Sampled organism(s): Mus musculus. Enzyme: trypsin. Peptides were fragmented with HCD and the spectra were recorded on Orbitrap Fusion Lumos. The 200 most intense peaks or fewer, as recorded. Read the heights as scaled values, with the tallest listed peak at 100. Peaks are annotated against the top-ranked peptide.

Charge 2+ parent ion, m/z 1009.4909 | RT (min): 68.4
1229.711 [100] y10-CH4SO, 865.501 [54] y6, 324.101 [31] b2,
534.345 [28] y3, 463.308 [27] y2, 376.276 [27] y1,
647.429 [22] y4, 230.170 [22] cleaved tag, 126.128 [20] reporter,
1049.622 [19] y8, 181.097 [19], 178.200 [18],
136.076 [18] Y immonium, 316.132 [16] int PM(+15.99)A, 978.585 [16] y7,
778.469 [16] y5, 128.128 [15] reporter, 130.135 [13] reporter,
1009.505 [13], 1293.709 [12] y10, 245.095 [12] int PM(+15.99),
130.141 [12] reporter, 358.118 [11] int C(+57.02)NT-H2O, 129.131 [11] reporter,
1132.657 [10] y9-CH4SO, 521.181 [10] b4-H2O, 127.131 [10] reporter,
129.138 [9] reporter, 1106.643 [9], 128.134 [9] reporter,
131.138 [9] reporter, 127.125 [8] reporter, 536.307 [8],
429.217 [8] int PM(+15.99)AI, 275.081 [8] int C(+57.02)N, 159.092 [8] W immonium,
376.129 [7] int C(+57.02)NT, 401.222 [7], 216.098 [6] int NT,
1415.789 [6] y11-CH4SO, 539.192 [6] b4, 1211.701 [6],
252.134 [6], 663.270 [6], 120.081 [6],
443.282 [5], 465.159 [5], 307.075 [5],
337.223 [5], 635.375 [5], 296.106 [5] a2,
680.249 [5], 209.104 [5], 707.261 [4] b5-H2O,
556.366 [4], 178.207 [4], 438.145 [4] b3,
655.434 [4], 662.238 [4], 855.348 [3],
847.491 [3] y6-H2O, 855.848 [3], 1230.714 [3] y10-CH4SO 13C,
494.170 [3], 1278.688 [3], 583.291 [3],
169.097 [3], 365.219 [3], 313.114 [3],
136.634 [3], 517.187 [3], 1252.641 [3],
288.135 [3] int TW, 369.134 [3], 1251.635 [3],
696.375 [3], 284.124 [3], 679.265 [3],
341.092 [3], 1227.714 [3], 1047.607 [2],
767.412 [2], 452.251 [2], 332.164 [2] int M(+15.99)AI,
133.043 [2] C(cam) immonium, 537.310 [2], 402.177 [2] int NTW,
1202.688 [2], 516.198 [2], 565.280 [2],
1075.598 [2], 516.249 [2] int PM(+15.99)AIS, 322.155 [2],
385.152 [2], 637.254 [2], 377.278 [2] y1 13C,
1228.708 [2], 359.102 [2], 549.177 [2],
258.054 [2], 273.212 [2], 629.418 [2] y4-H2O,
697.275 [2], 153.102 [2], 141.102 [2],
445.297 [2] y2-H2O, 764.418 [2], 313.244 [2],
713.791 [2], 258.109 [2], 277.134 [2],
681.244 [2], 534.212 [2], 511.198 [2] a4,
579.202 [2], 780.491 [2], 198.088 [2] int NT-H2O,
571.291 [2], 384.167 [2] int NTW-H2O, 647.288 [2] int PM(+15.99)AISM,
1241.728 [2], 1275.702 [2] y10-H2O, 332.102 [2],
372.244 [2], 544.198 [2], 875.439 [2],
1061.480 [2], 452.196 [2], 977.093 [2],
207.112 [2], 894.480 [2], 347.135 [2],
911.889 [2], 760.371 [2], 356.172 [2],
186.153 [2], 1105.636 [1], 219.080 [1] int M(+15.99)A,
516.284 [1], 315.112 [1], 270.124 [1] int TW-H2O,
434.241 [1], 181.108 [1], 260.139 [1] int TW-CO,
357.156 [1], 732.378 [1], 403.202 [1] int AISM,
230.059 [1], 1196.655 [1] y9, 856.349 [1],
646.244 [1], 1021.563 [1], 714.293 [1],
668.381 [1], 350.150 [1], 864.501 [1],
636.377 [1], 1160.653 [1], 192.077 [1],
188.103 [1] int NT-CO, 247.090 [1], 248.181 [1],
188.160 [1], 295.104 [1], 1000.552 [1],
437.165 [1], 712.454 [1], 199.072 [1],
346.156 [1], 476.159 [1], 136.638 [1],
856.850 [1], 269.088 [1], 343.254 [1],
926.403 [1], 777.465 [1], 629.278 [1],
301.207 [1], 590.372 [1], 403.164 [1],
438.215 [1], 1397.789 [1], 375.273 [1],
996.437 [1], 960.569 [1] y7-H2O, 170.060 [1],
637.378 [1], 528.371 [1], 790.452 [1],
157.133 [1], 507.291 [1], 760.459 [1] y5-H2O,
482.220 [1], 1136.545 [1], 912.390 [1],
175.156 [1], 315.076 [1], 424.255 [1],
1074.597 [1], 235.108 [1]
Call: YC(+57.02)NTWPM(+15.99)AISMLASK(+229.16) [95%]
Modifications: carbamidomethylation on C2, oxidation on M7 and a TMT 6/10/11-plex tag on K15
Precursor mass error: -0.1 ppm
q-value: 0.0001
Protein match: Sorbitol dehydrogenase (Sord, Q64442)
Species: Mus musculus
Observed mass: 2016.967 Da
Residues the ladder does not order: Y1-C2